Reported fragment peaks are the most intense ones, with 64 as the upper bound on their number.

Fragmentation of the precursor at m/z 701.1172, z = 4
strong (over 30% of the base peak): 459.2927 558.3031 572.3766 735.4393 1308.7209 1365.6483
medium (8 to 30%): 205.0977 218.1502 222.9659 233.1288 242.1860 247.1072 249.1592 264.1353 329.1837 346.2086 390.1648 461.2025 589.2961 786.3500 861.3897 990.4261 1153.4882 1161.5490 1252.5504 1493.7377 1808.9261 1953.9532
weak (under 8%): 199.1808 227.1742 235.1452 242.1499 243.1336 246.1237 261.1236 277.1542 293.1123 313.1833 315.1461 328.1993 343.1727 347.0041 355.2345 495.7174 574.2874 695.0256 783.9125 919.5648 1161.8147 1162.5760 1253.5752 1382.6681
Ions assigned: 199.1808 int. LL-28, 205.0977 b2, 218.1502 y2, 227.1742 int. LL, 233.1288 int. PY-28, 242.1499 int. LQ, 242.1860 int. LK, 249.1592 int. LY-28, 261.1236 int. PY, 277.1542 int. LY, 293.1123 int. EY, 328.1993 y3-18, 329.1837 y3-17, 343.1727 int. GER, 346.2086 y3, 355.2345 int. LLQ, 390.1648 int. PYE, 459.2927 y4, 461.2025 int. PYEA, 495.7174 b9^2, 572.3766 y5, 574.2874 int. PYEAL, 735.4393 y6, 861.3897 b8, 919.5648 y8, 990.4261 b9, 1153.4882 b10, 1252.5504 b11, 1308.7209 y11, 1365.6483 b12, 1493.7377 b13
Putative IDs: {"GFGEREGQEYVLKPYEALYLLQAK": "99%"}
Elemental formula: C130H197N31O38
Calculated monoisotopic mass: 2800.4436 Da
Intensity explained: 75%
Cleavages seen: 13 of 23
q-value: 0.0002
Source protein: Putative tRNA-splicing endonuclease (endA1, A0A060HLT4)
Location: 55-78
Neutral mass: 2800.440 Da

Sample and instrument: Sampled organism(s): Nitrososphaera viennensis EN76. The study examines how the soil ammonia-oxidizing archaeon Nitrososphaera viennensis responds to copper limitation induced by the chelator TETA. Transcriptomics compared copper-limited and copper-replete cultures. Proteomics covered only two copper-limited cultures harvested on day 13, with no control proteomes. Sample conditions: strain: EN76; material: cells; treatment: copper limitation (TETA chelator); time: 13 days; extract: TRIzol protein extract. Proteolysis was carried out with trypsin. Measured on Q Exactive Plus. Charge deconvolution was applied to those fragments whose charge was readable.